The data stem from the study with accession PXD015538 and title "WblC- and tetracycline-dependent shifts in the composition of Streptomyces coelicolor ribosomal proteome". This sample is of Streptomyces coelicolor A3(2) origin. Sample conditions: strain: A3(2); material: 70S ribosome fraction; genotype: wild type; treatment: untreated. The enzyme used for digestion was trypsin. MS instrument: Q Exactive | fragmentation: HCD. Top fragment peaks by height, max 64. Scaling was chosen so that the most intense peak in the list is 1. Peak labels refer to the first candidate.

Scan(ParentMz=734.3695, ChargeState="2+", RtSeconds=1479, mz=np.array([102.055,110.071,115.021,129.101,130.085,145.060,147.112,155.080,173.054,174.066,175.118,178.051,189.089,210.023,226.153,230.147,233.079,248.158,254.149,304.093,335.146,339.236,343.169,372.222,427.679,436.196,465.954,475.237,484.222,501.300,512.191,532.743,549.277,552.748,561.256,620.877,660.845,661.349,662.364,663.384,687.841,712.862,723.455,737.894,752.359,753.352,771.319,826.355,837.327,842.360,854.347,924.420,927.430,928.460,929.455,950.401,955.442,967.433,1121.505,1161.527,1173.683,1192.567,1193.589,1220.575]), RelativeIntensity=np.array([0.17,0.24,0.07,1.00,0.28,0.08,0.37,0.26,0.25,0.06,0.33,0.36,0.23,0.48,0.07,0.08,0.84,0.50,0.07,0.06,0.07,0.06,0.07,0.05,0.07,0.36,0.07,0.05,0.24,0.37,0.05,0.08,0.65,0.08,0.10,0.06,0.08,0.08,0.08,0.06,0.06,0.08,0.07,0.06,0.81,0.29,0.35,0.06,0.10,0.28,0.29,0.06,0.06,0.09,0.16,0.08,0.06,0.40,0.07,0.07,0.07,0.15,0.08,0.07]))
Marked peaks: 147.112 = y1, 248.158 = y2, 501.300 = y5, 372.222 = y7^2, 173.054 = b1, 304.093 = b2, 512.191 = b4, 854.347 = b7, 427.679 = b7^2, 967.433 = b8, 484.222 = b8^2, 532.743 = b9^2, 1121.505 = b10, 561.256 = b10^2, 1220.575 = b11, 129.101 = y1-H2O, 130.085 = y1-NH3, 230.147 = y2-H2O, 837.327 = b7-NH3, 950.401 = b8-NH3, 552.748 = b10-NH3^2, 145.060 = a1, 826.355 = a7, 254.149 = PGV internal, 343.169 = RGE internal, 102.055 = immonium E, 110.071 = immonium H
Sequence: [+43.0058]-EMAHRGELPGVTK
Certainty: 0.85
Could also be: another sequence or form 0.15
Modified residues: carbamylation on the N-terminus; Molecular formula: C61H102N20O20S; Monoisotopic mass: 1466.7300 Da; Precursor error: -3.8 ppm; Share of listed intensity explained: 43%; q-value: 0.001; Protein: Small ribosomal subunit protein uS14B (rpsZ, P66417); Taxon: Streptomyces coelicolor; Observed mass: 1466.724 Da; Stretches of unproven order: A3-H4, R5-G6